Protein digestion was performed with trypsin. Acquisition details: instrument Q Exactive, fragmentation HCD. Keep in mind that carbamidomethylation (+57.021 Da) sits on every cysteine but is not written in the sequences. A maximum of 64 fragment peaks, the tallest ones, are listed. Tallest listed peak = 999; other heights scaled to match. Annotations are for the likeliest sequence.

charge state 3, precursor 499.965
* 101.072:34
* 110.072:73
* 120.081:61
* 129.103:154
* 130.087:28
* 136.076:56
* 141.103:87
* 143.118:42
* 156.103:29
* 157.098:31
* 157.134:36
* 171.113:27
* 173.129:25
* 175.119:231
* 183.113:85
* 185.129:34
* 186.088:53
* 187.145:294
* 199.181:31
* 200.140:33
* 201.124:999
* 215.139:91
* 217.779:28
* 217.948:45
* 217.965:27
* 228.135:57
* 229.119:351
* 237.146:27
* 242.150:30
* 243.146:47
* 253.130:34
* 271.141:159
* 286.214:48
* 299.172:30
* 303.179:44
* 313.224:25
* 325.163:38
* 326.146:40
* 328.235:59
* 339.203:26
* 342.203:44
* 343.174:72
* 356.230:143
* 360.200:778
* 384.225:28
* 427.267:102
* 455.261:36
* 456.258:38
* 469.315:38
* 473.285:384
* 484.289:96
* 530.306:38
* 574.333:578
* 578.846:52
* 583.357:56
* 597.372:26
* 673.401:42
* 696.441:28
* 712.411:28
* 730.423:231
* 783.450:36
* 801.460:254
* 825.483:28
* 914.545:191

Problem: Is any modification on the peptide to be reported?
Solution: Yes. The peptide carries the following: a diglycine remnant of ubiquitin on K4.

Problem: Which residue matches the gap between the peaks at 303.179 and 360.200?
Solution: Gap of 57.021 observed, consistent with residue mass 57.021 for glycine (G).

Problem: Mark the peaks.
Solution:
- y1 +R, 175.119
- y2 +Q, 303.179
- y3 +G, 360.200
- y4 +L, 473.285
- y4^2, 237.146
- y5 +T, 574.333
- y6 +V, 673.401
- y7 +G, 730.423
- y8 +A, 801.460
- y9 +L, 914.545
- y10^2 +K[GG], 578.846
- b2 +DL, 229.119
- b3 +I, 342.203
- b7, 825.483
- y3-NH3, 343.174
- y4-NH3, 456.258
- y7-H2O, 712.411
- y8-H2O, 783.450
- a2, 201.124
- internal GV-CO, 129.103
- internal LG-CO, 143.118
- internal GV, 157.098
- internal LA-CO, 157.134
- internal LG, 171.113
- internal LA, 185.129
- internal GQ, 186.088
- internal TL-CO, 187.145
- internal TL, 215.139
- internal AGV, 228.135
- internal LAG, 242.150
- internal LGQ, 299.172
- internal IK[GG]-CO, 328.235
- internal IK[GG], 356.230
- internal K[GG]LA, 427.267
- internal LIK[GG], 469.315
- internal K[GG]LAG, 484.289
- imm Q, 101.072

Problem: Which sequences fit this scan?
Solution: DLIK[GG]LAGVTLGQR
Chance of being right: 99%

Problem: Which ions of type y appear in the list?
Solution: y1, y2, y3, y4, y5, y6, y7, y8, y9 and y10.

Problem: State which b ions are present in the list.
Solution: b2, b3 and b7.

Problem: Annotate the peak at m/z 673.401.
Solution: You are looking at y6 at m/z 673.401, which corresponds to the last 6 residues (VTLGQR), charge 1+.

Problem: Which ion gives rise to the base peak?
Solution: m/z 201.124 is assigned as a2, that is, the first 2 residues (DL), charge 1+, minus CO.